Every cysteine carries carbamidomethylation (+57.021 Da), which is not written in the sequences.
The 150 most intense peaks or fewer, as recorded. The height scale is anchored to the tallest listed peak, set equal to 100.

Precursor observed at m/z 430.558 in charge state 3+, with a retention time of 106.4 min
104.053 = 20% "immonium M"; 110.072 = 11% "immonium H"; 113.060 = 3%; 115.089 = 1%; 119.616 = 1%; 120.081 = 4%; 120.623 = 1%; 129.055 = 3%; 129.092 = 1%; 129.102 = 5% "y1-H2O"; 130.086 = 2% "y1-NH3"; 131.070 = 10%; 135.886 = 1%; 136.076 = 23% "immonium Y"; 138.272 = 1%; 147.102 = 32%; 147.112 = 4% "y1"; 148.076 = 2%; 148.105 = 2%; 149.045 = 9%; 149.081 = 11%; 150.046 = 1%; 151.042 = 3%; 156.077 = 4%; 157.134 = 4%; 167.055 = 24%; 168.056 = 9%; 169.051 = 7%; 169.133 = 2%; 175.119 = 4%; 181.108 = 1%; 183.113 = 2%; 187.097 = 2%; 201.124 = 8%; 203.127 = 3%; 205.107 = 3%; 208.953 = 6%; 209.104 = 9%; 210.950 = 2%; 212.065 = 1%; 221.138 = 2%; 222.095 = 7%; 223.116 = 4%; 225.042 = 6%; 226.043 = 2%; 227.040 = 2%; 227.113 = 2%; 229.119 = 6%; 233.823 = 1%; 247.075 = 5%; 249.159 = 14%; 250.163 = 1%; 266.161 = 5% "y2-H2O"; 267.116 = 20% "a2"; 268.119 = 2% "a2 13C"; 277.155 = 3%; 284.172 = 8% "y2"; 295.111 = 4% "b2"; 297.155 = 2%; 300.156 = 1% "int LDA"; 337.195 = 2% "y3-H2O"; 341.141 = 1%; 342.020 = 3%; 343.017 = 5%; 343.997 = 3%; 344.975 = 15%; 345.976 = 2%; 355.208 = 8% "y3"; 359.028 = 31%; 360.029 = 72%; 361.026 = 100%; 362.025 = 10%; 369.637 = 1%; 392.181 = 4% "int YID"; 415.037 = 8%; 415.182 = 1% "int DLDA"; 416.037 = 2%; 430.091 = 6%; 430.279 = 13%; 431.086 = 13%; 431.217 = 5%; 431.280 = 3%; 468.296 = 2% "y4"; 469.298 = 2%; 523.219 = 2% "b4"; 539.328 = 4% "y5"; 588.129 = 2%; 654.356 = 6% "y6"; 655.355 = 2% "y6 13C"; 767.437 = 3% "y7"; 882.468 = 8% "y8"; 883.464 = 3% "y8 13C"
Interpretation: MYIDLDAIAHK
Assignment confidence: confident, 99%
PTMs: none | Calculated mass: 1288.6486 Da | Explained intensity: 22% | Bonds covered: 9 of 10 | Source protein: Uncharacterized protein (CHLRE_17g706600v5, A0A2K3CPA4) | Location: 76-86 | Residues whose order the peaks leave open: M1-Y2

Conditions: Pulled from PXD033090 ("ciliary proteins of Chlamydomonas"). The biological material was derived from Chlamydomonas reinhardtii. The sample: strain: 21gr (CC-1690, mt+); genotype: wild type; material: cilia. Protease: trypsin. Spectra were recorded on Q Exactive HF using HCD fragmentation.